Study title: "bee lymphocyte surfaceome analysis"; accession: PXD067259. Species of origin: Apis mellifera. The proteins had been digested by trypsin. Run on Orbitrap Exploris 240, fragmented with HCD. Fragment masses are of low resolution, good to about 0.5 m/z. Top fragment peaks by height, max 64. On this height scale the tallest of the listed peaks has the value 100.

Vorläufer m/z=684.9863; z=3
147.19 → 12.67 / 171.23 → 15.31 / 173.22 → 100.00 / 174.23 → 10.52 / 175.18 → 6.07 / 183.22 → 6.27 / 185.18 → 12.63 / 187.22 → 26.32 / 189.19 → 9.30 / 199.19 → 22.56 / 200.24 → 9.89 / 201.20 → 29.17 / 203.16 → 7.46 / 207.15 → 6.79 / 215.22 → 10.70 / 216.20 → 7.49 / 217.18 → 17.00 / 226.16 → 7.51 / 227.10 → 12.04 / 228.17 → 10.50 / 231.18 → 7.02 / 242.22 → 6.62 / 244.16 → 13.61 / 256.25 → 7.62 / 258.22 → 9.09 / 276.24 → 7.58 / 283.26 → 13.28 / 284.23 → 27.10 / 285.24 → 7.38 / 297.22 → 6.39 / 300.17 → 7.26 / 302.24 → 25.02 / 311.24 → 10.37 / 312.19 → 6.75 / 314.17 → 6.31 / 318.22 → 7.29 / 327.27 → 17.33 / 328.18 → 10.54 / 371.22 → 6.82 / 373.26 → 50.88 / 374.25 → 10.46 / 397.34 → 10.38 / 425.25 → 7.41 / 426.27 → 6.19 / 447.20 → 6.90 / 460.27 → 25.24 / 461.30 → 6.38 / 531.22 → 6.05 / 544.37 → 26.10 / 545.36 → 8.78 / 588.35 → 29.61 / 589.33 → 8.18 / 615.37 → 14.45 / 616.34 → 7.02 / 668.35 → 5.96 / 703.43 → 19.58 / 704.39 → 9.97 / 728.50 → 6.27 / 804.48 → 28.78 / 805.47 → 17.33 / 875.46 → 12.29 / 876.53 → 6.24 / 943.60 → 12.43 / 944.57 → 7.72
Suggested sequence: SITLSETTEDTATDGASPEK
Assignment confidence: 0.99
Theoretical neutral mass: 2051.9383 Da; Mass error: -0.6 ppm; Matched intensity: 53%; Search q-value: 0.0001; Protein match: Uncharacterized protein LOC551596 (551596, A0A7M7RAW9); Neutral mass: 2051.937 Da
Explained peaks:
mz,ion
173.22,a2
373.26,y3
588.35,y6
201.20,b2
804.48,y8
284.23,b3-H2O
187.22,y3^2+
460.27,y4
302.24,b3
703.43,y7
805.47,y8 13C
147.19,y1
875.46,y9
374.25,y3 13C
397.34,b4-H2O
704.39,y7 13C
258.22,y2-H2O
589.33,y6 13C
276.24,y2
461.30,y4 13C
183.22,b2-H2O